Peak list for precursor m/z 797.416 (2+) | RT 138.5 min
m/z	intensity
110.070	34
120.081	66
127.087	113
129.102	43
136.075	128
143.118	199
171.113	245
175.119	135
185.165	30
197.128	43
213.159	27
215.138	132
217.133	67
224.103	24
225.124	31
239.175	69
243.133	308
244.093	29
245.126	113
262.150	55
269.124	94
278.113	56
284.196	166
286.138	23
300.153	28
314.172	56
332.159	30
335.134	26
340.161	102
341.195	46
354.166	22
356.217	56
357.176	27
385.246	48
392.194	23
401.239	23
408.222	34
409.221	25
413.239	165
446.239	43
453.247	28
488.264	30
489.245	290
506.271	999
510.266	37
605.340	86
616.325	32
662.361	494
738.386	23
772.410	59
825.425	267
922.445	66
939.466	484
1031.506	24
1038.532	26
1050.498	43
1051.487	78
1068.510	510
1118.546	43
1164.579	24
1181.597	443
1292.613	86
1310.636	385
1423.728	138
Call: AVIELENYGVPFSR, probability 0.99
Calculated monoisotopic mass: 1592.8199 Da | Matched intensity: 84% | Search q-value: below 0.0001 | Taxon: Schistosoma mansoni | Neutral mass: 1592.817 Da
Ion assignments:
imm(F) 120.081
imm(Y) 136.075
a2 143.118
b2 171.113
y1 175.119
int VI-CO 185.165
int VP 197.128
int VI 213.159
int IE-CO 215.138
int IE-H2O 225.124
int IE 243.133
int EN 244.093
y2-NH3 245.126
y2 262.150
int NY 278.113
b3 284.196
int PFS 332.159
int NYG 335.134
int IEL 356.217
int LEN 357.176
a4 385.246
y3-NH3 392.194
y3 409.221
b4 413.239
y4-H2O 488.264
y4-NH3 489.245
y4 506.271
y5 605.340
y6 662.361
y7 825.425
y8-NH3 922.445
y8 939.466
y9-H2O 1050.498
y9-NH3 1051.487
y9 1068.510
y10 1181.597
y11 1310.636
y12 1423.728

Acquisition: Derived from Schistosoma mansoni. Sample conditions: material: male posterior third (back end); time: adult, 45 days after mouse infection; sex: male. The enzyme used for digestion was trypsin.